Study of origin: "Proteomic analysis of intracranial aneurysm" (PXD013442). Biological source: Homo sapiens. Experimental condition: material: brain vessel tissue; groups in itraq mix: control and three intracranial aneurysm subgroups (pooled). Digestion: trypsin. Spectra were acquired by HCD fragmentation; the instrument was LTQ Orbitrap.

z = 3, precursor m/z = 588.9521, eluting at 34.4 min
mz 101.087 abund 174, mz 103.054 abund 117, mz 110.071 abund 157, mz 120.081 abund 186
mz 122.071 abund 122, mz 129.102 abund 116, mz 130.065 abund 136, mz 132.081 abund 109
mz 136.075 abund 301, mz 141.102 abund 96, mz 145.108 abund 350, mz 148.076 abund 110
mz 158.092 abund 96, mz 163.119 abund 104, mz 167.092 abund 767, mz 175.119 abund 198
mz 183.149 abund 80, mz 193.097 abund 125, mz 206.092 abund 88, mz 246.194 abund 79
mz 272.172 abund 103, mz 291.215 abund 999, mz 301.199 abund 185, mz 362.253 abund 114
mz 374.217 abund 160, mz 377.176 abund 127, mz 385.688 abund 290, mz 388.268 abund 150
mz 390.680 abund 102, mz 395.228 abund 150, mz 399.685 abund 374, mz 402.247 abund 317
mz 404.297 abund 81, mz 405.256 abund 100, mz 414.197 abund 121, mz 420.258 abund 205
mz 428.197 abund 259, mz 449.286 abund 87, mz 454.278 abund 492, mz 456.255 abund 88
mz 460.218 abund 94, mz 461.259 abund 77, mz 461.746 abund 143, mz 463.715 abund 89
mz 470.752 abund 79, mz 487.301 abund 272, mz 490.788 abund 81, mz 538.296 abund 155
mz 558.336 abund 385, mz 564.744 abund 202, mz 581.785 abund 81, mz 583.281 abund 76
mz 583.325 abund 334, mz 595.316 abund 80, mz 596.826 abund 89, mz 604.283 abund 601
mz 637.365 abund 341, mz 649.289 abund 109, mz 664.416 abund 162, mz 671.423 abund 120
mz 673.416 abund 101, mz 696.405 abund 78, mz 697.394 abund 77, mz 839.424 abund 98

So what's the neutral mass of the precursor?
1763.834 Da, which is the difference m/z − 1.00728 multiplied by 3.

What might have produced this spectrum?
(itraq4)-GTWDH(cam)GASDVSLYR
How sure: high
Also possible: none found

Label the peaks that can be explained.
{"immonium H": 110.071, "immonium Y": 136.075, "cleaved tag": 145.108, "y(1)-NH3": 158.092, "y(1)": 175.119, "b(5)-H2O++": 390.680, "b(5)++": 399.685, "b(6)++": 428.197, "a(3)": 461.259, "b(7)++": 463.715, "y(4)": 538.296, "b(9)++": 564.744, "p-NH3+++": 583.281, "b(4)": 604.283, "y(5)": 637.365, "y(7)": 839.424}

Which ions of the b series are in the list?
b4, b5, b6, b7 and b9.